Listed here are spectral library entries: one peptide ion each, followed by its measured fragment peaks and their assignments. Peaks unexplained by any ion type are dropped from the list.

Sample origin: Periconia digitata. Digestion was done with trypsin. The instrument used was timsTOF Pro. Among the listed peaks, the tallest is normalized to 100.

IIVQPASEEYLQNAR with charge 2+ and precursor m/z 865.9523
326.243/3 = b3
360.194/2 = y3
426.304/1 = a4
454.298/14 = b4
488.253/5 = y4
601.344/1 = y5
709.430/3 = b7
764.406/5 = y6
893.443/6 = y7
1022.479/4 = y8
1109.524/6 = y9
1180.565/2 = y10
1277.607/100 = y11
1387.643/9 = y12-H2O
1405.670/33 = y12
1617.826/4 = y14
Assignment confidence: 99%

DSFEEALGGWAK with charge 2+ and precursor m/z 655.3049
277.116/11 = internal FE
316.174/3 = y6++
332.118/13 = b3-H2O
350.130/6 = b3
404.225/3 = y3
461.258/5 = y4
471.732/3 = y9-H2O++
479.172/9 = b4
493.189/9 = internal SFEE
518.269/62 = y5
554.275/8 = y10++
608.212/12 = b5
631.355/61 = y6
646.789/8 = prec-NH3++
651.256/2 = a6
661.241/5 = b6-H2O
679.251/25 = b6
702.386/90 = y7
764.338/4 = a7
774.322/8 = b7-H2O
792.341/9 = b7
814.425/13 = y8-NH3
831.430/100 = y8
942.464/18 = y9-H2O
960.474/87 = y9
1089.525/3 = y10-H2O
1092.480/4 = b10
1107.545/16 = y10
Assignment confidence: 99%